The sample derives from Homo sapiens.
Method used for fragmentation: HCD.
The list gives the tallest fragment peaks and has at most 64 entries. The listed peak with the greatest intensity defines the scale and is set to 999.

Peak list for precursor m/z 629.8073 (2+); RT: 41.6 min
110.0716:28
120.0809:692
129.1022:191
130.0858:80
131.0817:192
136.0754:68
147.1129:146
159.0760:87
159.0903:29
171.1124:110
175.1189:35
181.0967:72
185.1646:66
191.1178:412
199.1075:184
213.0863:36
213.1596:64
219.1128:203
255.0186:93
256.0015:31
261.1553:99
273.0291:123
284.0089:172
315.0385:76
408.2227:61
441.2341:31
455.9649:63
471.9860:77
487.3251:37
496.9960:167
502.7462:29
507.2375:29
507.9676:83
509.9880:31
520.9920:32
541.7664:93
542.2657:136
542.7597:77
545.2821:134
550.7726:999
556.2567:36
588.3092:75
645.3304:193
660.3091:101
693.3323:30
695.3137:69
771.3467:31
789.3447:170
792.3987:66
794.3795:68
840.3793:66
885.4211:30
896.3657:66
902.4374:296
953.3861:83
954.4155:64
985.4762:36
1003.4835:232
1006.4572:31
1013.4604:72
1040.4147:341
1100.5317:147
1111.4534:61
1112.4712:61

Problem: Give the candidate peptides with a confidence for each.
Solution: SAPTLEDHFNK (99%)

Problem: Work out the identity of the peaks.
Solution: y1+ (147.11), y2+ (261.16), y3+ (408.22), y4+ (545.28), y5+ (660.31), y6+ (789.34), y7+ (902.44), y8+ (1003.48), y9+ (1100.53), y9++ (550.77), b2+ (159.08), y1-H2O+ (129.10), y1-NH3+ (130.09), y6-H2O+ (771.35), y8-H2O+ (985.48), y9-H2O++ (541.77), a2+ (131.08), internal PT-CO (171.11), internal PT-H2O (181.10), internal PT (199.11), internal PTLE (441.23), internal PTLED (556.26), Imm-H (110.07), Imm-F (120.08)

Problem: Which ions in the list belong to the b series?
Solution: b2.